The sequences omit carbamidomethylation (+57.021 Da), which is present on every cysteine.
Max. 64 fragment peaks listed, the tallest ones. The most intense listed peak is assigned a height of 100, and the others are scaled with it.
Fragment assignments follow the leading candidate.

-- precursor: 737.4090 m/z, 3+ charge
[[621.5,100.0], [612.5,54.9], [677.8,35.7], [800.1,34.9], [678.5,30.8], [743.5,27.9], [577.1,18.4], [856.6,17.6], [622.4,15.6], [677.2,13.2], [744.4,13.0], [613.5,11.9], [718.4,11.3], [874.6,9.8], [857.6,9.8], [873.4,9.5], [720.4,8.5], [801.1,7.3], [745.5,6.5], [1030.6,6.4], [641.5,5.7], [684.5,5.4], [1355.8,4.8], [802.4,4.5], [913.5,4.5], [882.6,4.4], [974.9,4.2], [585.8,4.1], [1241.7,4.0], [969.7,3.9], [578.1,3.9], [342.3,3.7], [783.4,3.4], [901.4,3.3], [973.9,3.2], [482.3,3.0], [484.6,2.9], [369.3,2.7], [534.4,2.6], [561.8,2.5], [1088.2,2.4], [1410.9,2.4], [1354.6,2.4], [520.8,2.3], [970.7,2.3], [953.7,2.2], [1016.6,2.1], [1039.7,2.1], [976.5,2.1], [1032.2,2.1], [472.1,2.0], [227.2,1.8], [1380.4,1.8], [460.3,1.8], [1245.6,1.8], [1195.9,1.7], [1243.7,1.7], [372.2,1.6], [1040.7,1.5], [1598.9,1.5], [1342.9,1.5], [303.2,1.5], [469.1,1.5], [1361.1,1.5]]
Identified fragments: nothing assigned
Likeliest peptide: none found

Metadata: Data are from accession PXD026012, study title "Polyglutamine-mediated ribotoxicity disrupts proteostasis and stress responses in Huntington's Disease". Organisms in this study: Homo sapiens and Mus musculus. Sample conditions: method: CID, ion trap MS/MS peak list (MaxQuant). The sample was digested using trypsin. The fragment scans are low resolution (about ±0.5 m/z).